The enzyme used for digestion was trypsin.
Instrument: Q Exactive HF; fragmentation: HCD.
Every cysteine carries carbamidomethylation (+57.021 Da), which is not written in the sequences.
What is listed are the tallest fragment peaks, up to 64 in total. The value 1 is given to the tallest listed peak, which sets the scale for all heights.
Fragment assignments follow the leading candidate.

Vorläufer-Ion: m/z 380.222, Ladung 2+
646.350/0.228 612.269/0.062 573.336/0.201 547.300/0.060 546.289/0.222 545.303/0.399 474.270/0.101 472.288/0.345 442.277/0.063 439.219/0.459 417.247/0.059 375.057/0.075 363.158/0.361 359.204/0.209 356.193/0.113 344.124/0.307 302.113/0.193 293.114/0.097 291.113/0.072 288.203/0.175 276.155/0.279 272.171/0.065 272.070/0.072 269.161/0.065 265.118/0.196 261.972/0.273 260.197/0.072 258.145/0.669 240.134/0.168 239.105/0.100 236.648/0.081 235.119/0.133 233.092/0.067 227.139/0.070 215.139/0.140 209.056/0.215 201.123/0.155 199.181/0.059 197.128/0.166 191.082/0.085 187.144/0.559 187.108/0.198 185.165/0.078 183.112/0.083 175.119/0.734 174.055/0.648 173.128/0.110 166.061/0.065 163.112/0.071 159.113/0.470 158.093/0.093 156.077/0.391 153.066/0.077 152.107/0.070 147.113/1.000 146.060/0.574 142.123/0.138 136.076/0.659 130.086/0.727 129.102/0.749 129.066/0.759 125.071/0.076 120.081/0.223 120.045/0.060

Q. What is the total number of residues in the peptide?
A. It contains 7 residues.

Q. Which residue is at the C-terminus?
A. R = arginine.

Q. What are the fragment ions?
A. 175.12 y1 | 474.27 y4 | 545.30 y5 | 646.35 y6 | 215.14 b2 | 158.09 y1-NH3 | 197.13 b2-H2O | 187.14 a2

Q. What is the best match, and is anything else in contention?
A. LTAALDR [probable]

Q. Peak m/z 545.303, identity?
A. At m/z 545.303 the ion is y5, which denotes the last 5 residues (AALDR), charge 1+.

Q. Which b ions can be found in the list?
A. b2.

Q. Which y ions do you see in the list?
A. y1, y4, y5 and y6.